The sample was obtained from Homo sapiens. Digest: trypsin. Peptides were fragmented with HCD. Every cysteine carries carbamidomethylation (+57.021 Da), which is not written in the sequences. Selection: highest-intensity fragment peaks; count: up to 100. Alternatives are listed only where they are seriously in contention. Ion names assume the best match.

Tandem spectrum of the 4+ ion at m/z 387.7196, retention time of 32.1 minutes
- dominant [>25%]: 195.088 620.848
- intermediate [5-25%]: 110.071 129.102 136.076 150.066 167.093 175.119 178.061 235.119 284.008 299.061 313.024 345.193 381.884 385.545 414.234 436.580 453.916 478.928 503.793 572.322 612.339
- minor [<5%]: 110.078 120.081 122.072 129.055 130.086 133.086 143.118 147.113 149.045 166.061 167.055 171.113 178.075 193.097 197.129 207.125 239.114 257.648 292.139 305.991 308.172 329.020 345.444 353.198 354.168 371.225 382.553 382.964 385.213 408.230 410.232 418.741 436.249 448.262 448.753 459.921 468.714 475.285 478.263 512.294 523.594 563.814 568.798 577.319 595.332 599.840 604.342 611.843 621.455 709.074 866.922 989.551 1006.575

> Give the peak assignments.
110.071 imm(H)
136.076 imm(Y)
143.118 a2
167.093 internal-GH-28
171.113 b2
175.119 y1
195.088 internal-GH
207.125 internal-HP-28
235.119 internal-HP
292.139 internal-GHP
308.172 b3
345.193 y11^4
345.444 y11^4 iso1
381.884 y9^3
410.232 y6-17^2
414.234 y10^3
418.741 y6^2
459.921 y11^3
475.285 y7^2
478.928 y12^3
503.793 y8^2
563.814 y9-17^2
572.322 y9^2
577.319 y4-18
595.332 y4
611.843 y10-18^2
612.339 y10-17^2
620.848 y10^2
989.551 y8-17
1006.575 y8

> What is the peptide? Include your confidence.
IGHPHGLQITYRR (0.99)